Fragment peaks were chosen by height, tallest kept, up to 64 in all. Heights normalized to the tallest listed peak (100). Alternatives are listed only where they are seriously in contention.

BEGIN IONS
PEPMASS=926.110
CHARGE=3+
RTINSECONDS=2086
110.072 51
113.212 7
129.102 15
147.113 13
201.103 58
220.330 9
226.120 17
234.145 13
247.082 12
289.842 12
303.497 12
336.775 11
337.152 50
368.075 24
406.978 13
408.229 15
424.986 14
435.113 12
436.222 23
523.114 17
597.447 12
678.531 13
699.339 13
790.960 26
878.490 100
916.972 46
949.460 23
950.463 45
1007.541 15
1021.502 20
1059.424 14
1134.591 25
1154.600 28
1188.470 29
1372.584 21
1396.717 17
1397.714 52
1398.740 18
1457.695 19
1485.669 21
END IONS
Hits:
1. EEERPSSEDEIALHFEPPNAPLNR (90%)
Modifications: none; Formula: C119H182N34O43; Theoretical neutral mass: 2775.3100 Da; Explained intensity: 34%; Taxon: Homo sapiens; Order taken from the database: E1-E8, I11-A12, P17-R24
Fragment matches: H immonium 110.072; y(8) 878.490; y(16)²⁺ 916.972; y(9) 1007.541; b(9) 1059.424; y(10) 1154.600; b(10) 1188.470; b(12) 1372.584; b(13) 1485.669

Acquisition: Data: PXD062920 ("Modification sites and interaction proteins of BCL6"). The sample was sourced from Homo sapiens. Experimental condition: material: BCL6 immunocomplex gel band; extract: BCL6 immunoprecipitation, in-gel trypsin digest; treatment: bait: BCL6. Protease for the digest: trypsin. Instrument used: Orbitrap Fusion Lumos. Fragmentation used: HCD.